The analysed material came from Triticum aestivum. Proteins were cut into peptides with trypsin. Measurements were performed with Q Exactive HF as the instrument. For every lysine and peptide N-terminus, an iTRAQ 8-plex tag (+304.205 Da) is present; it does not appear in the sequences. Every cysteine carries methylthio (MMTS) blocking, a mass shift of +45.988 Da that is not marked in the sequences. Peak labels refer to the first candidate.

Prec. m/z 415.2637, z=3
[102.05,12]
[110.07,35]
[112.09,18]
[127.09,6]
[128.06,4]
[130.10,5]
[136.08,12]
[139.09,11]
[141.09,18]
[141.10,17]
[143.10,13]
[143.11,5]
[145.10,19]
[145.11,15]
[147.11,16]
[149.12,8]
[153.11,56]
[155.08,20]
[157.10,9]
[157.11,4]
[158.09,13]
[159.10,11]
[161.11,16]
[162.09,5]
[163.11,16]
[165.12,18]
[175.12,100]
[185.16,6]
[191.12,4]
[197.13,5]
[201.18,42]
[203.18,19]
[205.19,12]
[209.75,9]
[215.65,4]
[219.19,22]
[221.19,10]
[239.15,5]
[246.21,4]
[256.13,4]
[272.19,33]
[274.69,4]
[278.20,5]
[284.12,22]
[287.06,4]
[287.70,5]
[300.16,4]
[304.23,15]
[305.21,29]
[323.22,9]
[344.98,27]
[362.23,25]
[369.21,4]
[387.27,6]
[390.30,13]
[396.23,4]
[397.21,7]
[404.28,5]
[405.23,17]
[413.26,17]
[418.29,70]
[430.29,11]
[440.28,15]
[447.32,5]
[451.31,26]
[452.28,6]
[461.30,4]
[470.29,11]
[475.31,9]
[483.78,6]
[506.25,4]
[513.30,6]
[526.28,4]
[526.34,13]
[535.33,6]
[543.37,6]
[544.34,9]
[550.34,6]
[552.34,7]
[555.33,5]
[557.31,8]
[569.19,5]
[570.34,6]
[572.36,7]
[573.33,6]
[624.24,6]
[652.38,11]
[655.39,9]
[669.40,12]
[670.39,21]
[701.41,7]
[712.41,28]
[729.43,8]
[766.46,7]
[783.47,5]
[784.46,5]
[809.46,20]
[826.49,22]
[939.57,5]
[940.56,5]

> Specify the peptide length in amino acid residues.
8 residues in total.

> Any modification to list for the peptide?
No modification to report.

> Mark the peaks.
102.05 -> E immonium, 112.09 -> R-NH3 immonium, 157.11 -> y1-H2O, 158.09 -> y1-NH3, 175.12 -> y1, 215.65 -> y3 2+, 272.19 -> y4 2+, 284.12 -> internal-PGE, 300.16 -> internal-GEI, 305.21 -> intact tag, 390.30 -> a1, 397.21 -> internal-PGEI, 405.23 -> y7-NH3 2+, 413.26 -> y3-NH3, 418.29 -> b1, 430.29 -> y3, 526.34 -> y4-NH3, 535.33 -> b7 2+, 543.37 -> y4, 572.36 -> b3, 652.38 -> internal-PGEIVR, 655.39 -> y5-NH3, 701.41 -> b4, 712.41 -> y6-NH3, 729.43 -> y6, 809.46 -> y7-NH3, 826.49 -> y7

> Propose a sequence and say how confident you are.
LPGEIVRR, 98%